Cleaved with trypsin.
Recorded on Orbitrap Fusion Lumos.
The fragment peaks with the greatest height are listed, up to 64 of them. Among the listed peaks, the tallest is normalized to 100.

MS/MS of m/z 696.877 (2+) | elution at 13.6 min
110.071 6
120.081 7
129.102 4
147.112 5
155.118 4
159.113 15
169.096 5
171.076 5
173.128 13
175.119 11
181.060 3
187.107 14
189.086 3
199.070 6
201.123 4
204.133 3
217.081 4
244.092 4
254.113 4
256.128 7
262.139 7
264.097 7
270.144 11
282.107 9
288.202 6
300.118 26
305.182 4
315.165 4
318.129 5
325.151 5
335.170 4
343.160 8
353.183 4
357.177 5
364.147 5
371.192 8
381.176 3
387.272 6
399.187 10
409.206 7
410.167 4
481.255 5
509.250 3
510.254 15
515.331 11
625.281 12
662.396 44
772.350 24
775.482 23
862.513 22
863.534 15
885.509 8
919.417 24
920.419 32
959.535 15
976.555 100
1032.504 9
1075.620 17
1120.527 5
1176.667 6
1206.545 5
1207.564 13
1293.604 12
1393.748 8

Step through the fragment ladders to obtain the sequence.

The neutral mass calculated from the precursor m/z 696.877 and charge 2+ is 1391.739 Da.

The y ladder begins at 19.018 (water plus a proton) and is read from the C-terminus:
y1 175.119: +156.101 = R
y2 288.202: +113.083 = L/I
y3 387.272: +99.070 = V
y4 515.331: +128.059 = Q
y5 662.396: +147.065 = F
y6 775.482: +113.086 = L/I
y7 862.513: +87.031 = S
y8 976.555: +114.042 = N
y9 1075.620: +99.065 = V
y10 1176.667: +101.047 = T
The last y ion falls 216.08 short of MH+, which corresponds to a gap consistent with D + T, or E + S

b series (read from the N-terminus; start 1.007, a proton):
b2 217.081: +216.074 = a gap consistent with D + T, or E + S
b3 318.129: +101.048 = T

Partial sequence: (216.074 Da)TVNSLFQVLR. Read L as L or I.

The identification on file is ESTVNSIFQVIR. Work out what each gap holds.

ES accounts for the 216.074 gap (calc. 216.075).
Whole peptide: calculated 1391.741 Da, measured 1391.739.

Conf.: firm, 99%
Labelled peaks: y1 at 175.119, y2 at 288.202, y3 at 387.272, y4 at 515.331, y5 at 662.396, y6 at 775.482, y7 at 862.513, y8 at 976.555, y9 at 1075.620, y10 at 1176.667, b2 at 217.081, b3 at 318.129, y8-NH3 at 959.535, b2-H2O at 199.070, b3-H2O at 300.118, b4-H2O at 399.187, a2 at 189.086, int. TV-CO at 173.128, int. TV at 201.123, int. TVN at 315.165, F immonium at 120.081